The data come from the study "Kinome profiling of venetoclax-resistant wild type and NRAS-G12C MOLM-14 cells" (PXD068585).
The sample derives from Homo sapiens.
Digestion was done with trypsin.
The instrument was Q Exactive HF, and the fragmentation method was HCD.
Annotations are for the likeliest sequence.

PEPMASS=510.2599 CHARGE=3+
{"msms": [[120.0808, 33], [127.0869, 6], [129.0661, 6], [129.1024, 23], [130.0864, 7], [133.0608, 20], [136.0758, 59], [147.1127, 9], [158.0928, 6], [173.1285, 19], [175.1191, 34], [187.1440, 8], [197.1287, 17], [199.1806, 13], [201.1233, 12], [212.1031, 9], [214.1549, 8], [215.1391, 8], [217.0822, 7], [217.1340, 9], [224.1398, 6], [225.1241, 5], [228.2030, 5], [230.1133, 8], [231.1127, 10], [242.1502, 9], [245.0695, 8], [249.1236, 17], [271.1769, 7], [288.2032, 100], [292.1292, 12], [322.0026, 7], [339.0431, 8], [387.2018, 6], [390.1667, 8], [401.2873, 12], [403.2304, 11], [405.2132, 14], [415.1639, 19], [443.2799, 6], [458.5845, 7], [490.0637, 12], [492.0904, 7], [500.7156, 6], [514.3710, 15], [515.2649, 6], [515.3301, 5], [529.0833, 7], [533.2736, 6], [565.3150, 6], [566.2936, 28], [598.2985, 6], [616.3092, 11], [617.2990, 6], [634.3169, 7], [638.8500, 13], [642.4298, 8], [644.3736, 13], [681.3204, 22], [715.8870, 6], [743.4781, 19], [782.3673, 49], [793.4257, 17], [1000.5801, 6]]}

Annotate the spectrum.
136.08 → Y immonium
158.09 → y1-17
175.12 → y1
187.14 → int(TL-28)
197.13 → int(TL-18)
212.10 → int(QT-18)
214.15 → a2
215.14 → int(TL)
217.08 → int(TD)
224.14 → b2-18
225.12 → b2-17
230.11 → int(QT)
242.15 → b2
271.18 → y2-17
288.20 → y2
292.13 → int(YQ)
387.20 → b3-18
403.23 → y3
405.21 → b3
515.26 → b4-18
533.27 → b4
566.29 → y4
616.31 → b5-18
617.30 → b5-17
634.32 → b5
681.32 → y5
782.37 → y6

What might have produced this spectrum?
QLYQTLTDYDIR (very strong)